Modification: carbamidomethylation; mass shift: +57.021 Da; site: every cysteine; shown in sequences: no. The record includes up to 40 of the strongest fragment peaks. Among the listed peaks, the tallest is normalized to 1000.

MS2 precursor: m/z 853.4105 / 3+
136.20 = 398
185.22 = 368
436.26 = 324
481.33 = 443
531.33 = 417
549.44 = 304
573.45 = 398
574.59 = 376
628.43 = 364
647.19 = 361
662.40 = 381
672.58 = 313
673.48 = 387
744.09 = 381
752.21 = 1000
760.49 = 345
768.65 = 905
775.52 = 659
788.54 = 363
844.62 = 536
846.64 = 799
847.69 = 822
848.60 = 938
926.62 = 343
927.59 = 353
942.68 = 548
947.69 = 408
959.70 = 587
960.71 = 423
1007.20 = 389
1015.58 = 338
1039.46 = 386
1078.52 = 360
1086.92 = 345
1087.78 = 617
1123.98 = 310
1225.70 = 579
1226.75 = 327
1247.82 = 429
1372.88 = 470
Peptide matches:
  MLM[Oxidation]NGTSM[Oxidation]ASPSACGAIALLLSAMK | 0.60
  M[Oxidation]LMNGTSM[Oxidation]ASPSACGAIALLLSAMK | 0.20
  M[Oxidation]LM[Oxidation]NGTSMASPSACGAIALLLSAMK | 0.10
Localization is not certain.
Precursor neutral mass: 2557.210 Da
Marked peaks under the best match:
- y4, 436.26
- y5, 549.44
- y6, 662.40
- y15²⁺, 752.21
- y7, 775.52
- y8, 846.64
- p-H2O³⁺, 847.69
- y9, 959.70
- y9 13C, 960.71
- b10-NH3, 1039.46
- y11, 1087.78
- y12, 1247.82

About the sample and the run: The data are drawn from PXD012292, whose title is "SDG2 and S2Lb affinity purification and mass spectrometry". Sample from Arabidopsis thaliana. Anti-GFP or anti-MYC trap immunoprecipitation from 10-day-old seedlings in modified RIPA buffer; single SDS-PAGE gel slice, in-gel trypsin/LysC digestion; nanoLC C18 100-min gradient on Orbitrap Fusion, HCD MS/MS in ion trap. Experimental condition: material: seedlings; time: 10 days old. Peptides were produced with trypsin as the protease. Instrument = Orbitrap Fusion. Low-resolution MS/MS; allow 0.5 m/z on fragment masses.